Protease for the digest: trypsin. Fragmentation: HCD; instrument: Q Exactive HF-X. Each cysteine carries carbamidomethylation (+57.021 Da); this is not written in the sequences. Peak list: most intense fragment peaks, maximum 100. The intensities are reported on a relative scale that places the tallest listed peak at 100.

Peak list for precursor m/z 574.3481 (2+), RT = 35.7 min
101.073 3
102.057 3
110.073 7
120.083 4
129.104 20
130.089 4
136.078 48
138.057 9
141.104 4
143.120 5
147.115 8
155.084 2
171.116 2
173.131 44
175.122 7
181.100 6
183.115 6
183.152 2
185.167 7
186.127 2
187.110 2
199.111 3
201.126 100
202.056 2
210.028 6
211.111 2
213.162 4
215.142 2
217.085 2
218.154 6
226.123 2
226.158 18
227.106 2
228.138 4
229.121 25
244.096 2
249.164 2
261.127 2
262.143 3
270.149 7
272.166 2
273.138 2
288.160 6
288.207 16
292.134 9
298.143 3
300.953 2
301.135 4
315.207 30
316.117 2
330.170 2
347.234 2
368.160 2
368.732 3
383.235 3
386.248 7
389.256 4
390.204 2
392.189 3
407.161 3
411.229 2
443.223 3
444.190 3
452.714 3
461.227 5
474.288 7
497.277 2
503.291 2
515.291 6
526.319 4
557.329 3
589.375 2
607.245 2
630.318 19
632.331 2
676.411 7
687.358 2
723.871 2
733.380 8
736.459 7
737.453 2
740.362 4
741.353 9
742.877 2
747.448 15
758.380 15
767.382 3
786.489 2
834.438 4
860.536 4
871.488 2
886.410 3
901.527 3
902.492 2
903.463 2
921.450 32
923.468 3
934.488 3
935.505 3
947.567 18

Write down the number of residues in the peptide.
Residue count: 11.

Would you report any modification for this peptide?
No modifications to list.

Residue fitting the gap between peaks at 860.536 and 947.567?
Difference 87.031, in line with serine (S) (residue mass 87.032).

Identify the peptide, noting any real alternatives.
  SISIASSLNKK, 99%

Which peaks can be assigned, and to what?
129.104 (y1-H2O), 130.089 (y1-NH3), 147.115 (y1), 173.131 (a2), 183.115 (b2-H2O), 201.126 (b2), 270.149 (b3-H2O), 272.166 (internal SIA), 288.160 (b3), 383.235 (b4-H2O), 389.256 (y3), 474.288 (y9(2+)), 589.375 (y5), 676.411 (y6), 747.448 (y7), 860.536 (y8), 947.567 (y9)
Probably co-isolated: DLYQDEAPKA (2+), giving 218.154 (y2), 229.121 (b2), 315.207 (y3), 386.248 (y4), 392.189 (b3), 515.291 (y5), 630.318 (y6), 758.380 (y7), 921.450 (y8)